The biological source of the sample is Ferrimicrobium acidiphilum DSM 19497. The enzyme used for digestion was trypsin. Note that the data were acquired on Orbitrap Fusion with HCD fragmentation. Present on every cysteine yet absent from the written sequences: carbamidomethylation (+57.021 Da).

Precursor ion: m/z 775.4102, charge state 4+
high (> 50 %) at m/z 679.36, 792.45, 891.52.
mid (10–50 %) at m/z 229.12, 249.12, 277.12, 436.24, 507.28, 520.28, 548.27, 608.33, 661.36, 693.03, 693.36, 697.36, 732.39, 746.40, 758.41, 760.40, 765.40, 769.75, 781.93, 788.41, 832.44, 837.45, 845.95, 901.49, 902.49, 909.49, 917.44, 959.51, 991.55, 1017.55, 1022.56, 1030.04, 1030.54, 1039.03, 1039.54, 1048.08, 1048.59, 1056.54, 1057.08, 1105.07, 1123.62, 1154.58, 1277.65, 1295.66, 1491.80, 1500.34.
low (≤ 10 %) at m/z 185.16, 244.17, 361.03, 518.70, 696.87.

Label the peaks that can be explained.
y8 = 792.45 | y7 = 679.36 | y9 = 891.52 | y6 = 608.33 | b17^2 = 845.95 | b21^2 13C = 1039.54 | b21-NH3^2 = 1030.54 | y10 = 1022.56 | b6 = 661.36 | y4 = 436.24 | y5 = 507.28 | b2 = 277.12 | a2 = 249.12 | y13 = 1295.66 | b21^2 = 1039.03 | b7 = 732.39 | b5 = 548.27 | b18^2 = 902.49 | b17-NH3^2 = 837.45 | b15 = 1491.80 | a5 = 520.28 | b15^2 = 746.40 | b21-H2O^2 = 1030.04 | y13-H2O = 1277.65 | b16^2 = 781.93 | y11 = 1123.62 | b14^2 = 696.87

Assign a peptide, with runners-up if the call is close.
FETGLLAPQAHGAVVAQLGDTMVLATATTSK
Probability correct: 99%

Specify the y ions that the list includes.
y4, y5, y6, y7, y8, y9, y10, y11 and y13.

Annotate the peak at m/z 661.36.
Identity of m/z 661.36: b6 - the first 6 residues (FETGLL), charge 1+.